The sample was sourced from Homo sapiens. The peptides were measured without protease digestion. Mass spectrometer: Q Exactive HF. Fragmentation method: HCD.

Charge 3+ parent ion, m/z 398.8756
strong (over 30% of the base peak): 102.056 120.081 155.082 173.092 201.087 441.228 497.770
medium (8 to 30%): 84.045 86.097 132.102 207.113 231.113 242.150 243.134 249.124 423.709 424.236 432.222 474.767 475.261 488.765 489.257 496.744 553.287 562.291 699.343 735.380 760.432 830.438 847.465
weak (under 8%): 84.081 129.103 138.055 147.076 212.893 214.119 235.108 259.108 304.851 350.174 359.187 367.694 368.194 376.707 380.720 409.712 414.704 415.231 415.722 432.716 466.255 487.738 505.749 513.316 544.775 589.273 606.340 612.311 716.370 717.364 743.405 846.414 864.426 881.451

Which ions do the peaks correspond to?
84.045 imm(E-H2O), 84.081 imm(K-NH3), 86.097 imm(L/I), 102.056 imm(E), 120.081 imm(F), 132.102 y1, 173.092 a2, 201.087 b2, 207.113 internal FS-CO, 235.108 internal FS, 242.150 y2-H2O, 243.134 y2-NH3, 380.720 y6^2, 415.231 y7-H2O^2, 415.722 y7-NH3^2, 424.236 y7^2, 488.765 y8-H2O^2, 489.257 y8-NH3^2, 497.770 y8^2, 553.287 y9-H2O^2, 562.291 y9^2, 743.405 y6-NH3, 760.432 y6, 830.438 y7-NH3, 847.465 y7

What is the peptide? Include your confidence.
AEFSSRKEQL
ID confidence: 0.99

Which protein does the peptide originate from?
Vacuolar protein sorting-associated protein 52 homolog (VPS52, Q8N1B4), residues 552 to 561.